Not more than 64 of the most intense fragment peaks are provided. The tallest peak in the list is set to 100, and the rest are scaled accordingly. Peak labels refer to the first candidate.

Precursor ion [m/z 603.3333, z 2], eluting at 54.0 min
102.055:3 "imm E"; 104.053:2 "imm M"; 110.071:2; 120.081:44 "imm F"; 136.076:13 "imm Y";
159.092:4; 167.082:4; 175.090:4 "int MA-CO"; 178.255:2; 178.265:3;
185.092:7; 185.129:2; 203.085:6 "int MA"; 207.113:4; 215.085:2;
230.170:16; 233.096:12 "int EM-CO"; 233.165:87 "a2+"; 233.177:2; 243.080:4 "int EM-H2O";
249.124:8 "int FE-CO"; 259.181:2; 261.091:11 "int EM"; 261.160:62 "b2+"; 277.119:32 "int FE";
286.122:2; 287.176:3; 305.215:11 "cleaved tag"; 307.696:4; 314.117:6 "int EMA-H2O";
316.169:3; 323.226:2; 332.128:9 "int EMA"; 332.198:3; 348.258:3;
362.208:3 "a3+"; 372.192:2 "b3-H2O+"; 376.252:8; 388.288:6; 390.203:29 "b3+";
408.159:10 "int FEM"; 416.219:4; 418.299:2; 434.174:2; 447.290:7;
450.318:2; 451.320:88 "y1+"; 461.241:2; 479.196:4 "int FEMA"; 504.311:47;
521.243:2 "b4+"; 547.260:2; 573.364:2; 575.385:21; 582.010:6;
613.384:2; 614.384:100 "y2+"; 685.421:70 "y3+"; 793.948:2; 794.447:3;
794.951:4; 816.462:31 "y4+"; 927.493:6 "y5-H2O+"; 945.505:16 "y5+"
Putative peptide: LFEMAYK[TMTpro]
Estimated probability: 98%
Chemical formula: C51[13C]7H89N9[15N]2O14S
Calculated monoisotopic mass: 1204.6487 Da
Precursor mass error: +2.8 ppm
Intensity explained: 78%
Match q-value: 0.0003
From protein: Stress-70 protein, mitochondrial (Hspa9, P38647)
Location: 647-653
Precursor neutral mass: 1204.652 Da

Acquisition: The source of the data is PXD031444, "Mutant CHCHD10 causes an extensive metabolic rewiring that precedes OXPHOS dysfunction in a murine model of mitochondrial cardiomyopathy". Sample origin: Mus musculus. Conditions of this sample: material: heart. Protease for the digest: trypsin. Spectra were acquired by HCD fragmentation; the instrument was Orbitrap Fusion Lumos.